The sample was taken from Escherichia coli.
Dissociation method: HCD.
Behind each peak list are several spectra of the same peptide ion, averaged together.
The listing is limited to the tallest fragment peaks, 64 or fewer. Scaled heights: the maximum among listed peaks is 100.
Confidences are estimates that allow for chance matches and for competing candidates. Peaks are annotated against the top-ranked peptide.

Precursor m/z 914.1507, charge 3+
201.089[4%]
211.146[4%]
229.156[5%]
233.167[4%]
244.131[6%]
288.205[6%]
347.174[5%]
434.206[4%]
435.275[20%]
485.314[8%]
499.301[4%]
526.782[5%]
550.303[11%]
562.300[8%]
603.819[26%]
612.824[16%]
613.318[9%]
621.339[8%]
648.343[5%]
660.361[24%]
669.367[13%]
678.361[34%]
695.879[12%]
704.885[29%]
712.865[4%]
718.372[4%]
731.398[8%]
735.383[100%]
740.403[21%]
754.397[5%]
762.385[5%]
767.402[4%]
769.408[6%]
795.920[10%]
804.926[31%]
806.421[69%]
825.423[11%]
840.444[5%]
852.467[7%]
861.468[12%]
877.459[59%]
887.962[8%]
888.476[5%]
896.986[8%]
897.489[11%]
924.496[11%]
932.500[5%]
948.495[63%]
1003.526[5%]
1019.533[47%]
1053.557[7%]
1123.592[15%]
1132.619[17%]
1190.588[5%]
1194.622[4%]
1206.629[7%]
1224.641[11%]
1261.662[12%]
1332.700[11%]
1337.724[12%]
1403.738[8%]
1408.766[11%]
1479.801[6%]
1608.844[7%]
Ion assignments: y2 +IR 288.205, y3 +F 435.275, y4 +D 550.303, y5 +A 621.339, y6 +G 678.361, y7 +G 735.383, y8 +A 806.421, y9 +A 877.459, y10 +A 948.495, y11 +A 1019.533, y12 +L 1132.619, y13 +E 1261.662, y14 +A 1332.700, y15 +A 1403.738, b5 499.301, b9 825.423, b10 +V 924.496, b12^2 +GA 526.782, b13 +A 1123.592, b13^2 562.300, b14 +T 1224.641, b14^2 612.824, b15 +L 1337.724, b15^2 669.367, b16 +A 1408.766, b16^2 704.885, b17 +A 1479.801, b17^2 740.403, b18 +E 1608.844, b18^2 804.926, b19^2 +L 861.468, b20^2 +A 896.986, b21^2 +A 932.500, b14-H2O 1206.629, b14-H2O^2 603.819, b16-H2O^2 695.879, b17-H2O^2 731.398, b18-H2O^2 795.920, b19-H2O^2 852.467, b20-NH3^2 888.476, int(AE) 201.089, int(AAT) 244.131, b14^2+i 613.318, b20^2+i 897.489
First choice: ALTGRGPGDVGAATLAAELAAAAGGADFIR [very high, 99%]
Modifications: none
Monoisotopic mass: 2739.4304 Da
Matched intensity: 87%